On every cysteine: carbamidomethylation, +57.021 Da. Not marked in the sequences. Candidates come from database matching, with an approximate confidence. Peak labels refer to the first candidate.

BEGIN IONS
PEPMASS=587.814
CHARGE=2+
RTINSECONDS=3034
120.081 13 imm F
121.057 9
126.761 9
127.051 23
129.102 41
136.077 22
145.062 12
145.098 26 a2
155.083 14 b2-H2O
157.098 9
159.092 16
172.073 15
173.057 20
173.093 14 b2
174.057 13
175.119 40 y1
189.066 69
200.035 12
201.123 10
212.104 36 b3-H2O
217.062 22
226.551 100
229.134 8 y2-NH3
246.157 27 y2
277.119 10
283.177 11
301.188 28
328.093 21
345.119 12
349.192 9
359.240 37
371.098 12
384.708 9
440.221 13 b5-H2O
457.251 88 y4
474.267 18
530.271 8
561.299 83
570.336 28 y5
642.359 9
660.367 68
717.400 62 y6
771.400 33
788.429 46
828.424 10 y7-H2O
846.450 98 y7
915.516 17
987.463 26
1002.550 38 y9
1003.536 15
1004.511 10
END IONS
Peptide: ATGVEFLPNAR
Certainty: confident, 99%
Runners-up: none found
Intensity explained: 37%; Cleavages seen: 7 of 10

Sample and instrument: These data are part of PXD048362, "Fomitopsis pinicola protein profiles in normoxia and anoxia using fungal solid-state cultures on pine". organism=Fomitopsis pinicola. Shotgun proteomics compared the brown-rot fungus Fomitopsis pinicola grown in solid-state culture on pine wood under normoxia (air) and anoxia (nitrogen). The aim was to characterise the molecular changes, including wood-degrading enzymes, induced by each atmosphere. Proteolysis: trypsin. The measurements were made on Orbitrap Exploris 480.